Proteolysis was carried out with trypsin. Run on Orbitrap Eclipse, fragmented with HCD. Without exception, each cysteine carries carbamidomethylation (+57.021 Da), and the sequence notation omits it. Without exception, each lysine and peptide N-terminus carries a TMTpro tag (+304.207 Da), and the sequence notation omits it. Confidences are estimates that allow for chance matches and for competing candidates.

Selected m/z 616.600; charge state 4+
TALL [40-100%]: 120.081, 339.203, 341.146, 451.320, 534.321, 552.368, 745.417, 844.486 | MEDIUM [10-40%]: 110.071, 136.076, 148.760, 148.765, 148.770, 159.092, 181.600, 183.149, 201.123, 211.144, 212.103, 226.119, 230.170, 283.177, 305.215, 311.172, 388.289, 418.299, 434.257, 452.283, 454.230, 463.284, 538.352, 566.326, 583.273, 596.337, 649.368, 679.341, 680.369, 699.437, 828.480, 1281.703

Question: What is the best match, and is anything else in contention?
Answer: SAAPGGVPLQPQDLEFTK (high, 99%)

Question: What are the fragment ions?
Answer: 120.081 Imm-F | 183.149 internal-PL-CO | 211.144 internal-PL | 212.103 internal-PGG | 226.119 internal-QP | 305.215 tag ion | 311.172 internal-PGGV | 339.203 internal-PLQ | 341.146 internal-PQD | 451.320 y1 | 454.230 internal-PQDL | 463.284 b2 | 534.321 b3 | 552.368 y2 | 583.273 internal-PQDLE | 679.341 internal-PLQPQD | 699.437 y3 | 745.417 b6 | 828.480 y4 | 844.486 b7 | 1281.703 y8